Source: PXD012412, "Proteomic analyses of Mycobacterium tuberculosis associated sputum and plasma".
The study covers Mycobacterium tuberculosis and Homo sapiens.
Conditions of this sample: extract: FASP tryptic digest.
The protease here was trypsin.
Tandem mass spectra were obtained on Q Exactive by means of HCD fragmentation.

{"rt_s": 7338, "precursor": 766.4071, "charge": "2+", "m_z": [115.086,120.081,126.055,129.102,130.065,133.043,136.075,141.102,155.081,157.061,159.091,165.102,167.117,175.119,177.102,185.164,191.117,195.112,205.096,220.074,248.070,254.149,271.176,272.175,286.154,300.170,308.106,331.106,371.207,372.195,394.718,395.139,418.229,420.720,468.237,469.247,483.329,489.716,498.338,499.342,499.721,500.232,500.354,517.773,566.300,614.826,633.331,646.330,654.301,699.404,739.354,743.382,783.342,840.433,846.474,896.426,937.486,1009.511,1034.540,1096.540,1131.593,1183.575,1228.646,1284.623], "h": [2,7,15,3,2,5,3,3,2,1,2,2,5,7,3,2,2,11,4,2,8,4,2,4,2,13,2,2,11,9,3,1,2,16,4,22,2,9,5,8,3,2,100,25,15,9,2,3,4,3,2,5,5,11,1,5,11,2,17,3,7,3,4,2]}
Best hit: GFVPPPPPPPYGPGR [almost certain]
PTMs: none
Theoretical neutral mass: 1530.7983 Da
Error: +0.9 ppm
Intensity explained: 40%
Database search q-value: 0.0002
Taxon: Homo sapiens
Peaks accounted for: immonium F (120.081) | immonium Y (136.075) | y1 (175.119) | a2 (177.102) | b2 (205.096) | b3-H2O (286.154) | y7^2 (372.195) | y8^2 (420.720) | y9^2 (469.247) | y10^2 (517.773) | y11^2 (566.300) | y12^2 (614.826) | y6 (646.330) | y7 (743.382) | y8 (840.433) | y9 (937.486) | y10 (1034.540) | y11 (1131.593) | y12 (1228.646)